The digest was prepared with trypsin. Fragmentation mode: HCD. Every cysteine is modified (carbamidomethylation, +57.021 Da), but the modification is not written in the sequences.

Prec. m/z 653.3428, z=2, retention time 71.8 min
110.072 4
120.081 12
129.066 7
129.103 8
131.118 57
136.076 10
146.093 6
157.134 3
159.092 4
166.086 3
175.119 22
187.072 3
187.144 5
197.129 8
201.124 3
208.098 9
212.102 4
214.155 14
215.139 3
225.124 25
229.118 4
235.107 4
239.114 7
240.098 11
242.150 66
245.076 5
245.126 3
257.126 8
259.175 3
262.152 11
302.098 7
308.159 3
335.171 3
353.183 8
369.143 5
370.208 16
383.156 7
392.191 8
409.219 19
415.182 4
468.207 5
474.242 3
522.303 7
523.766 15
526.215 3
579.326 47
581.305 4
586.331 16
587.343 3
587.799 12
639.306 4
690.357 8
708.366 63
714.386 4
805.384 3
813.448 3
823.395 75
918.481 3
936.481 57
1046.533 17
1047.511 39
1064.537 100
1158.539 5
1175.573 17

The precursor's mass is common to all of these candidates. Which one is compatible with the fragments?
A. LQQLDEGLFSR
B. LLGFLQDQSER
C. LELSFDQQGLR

The answer is LQQLDEGLFSR, option A. Counting the matched b and y ions gives 11 for A, 1 for B and 1 for C.

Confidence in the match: 99%
Marked peaks: 120.081: imm F; 175.119: y_1; 187.072: internal EG; 201.124: internal LD-CO; 214.155: a_2; 225.124: b_2-NH3; 229.118: internal LD; 235.107: internal FS; 242.150: b_2; 245.076: internal DE; 245.126: y_2-NH3; 257.126: internal QQ; 262.152: y_2; 302.098: internal DEG; 353.183: b_3-NH3; 370.208: b_3; 392.191: y_3-NH3; 409.219: y_3; 415.182: internal LDEG; 522.303: y_4; 523.766: y_9-H2O 2+; 579.326: y_5; 587.799: y_10-H2O 2+; 690.357: y_6-H2O; 708.366: y_6; 805.384: y_7-H2O; 823.395: y_7; 936.481: y_8; 1046.533: y_9-H2O; 1047.511: y_9-NH3; 1064.537: y_9; 1175.573: y_10-NH3